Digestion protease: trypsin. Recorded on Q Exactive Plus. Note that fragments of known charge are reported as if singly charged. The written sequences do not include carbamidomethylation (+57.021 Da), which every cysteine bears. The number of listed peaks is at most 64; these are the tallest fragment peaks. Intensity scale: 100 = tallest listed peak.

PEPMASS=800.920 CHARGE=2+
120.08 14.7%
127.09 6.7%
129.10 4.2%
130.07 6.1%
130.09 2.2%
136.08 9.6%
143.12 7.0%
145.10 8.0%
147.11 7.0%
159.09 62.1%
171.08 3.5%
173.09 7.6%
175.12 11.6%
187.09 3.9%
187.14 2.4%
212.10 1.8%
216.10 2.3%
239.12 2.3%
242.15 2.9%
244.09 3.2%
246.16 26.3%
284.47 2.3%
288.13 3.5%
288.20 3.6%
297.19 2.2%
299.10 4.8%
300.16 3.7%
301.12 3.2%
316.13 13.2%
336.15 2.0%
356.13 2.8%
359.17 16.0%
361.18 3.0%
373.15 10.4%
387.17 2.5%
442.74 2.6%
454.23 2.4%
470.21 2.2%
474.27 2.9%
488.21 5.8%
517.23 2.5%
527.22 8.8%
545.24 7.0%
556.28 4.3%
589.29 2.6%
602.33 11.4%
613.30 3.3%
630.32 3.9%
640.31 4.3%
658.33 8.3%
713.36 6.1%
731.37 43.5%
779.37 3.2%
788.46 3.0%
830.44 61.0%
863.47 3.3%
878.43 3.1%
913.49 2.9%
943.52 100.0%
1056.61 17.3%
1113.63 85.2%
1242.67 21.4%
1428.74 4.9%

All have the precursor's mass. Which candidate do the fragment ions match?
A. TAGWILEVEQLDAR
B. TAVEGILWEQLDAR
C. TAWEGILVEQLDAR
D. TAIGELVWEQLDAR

Answer: C
b and y ions with a match: 9 for A, 8 for B, 16 for C and 9 for D.

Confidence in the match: firm
Explained peaks: 943.52 [y8], 1113.63 [y10], 159.09 [W immonium], 830.44 [y7], 731.37 [y6], 246.16 [y2], 1242.67 [y11], 1056.61 [y9], 359.17 [b3], 316.13 [internal-WE], 175.12 [y1], 602.33 [y5], 373.15 [internal-WEG], 527.22 [b5-H2O], 145.10 [a2], 173.09 [b2], 545.24 [b5], 713.36 [y6-H2O], 488.21 [b4], 1428.74 [y12], 640.31 [b6-H2O], 300.16 [internal-EGI], 288.13 [internal-WE-CO], 361.18 [y3], 474.27 [y4], 242.15 [internal-QL], 387.17 [internal-AWE], 470.21 [b4-H2O]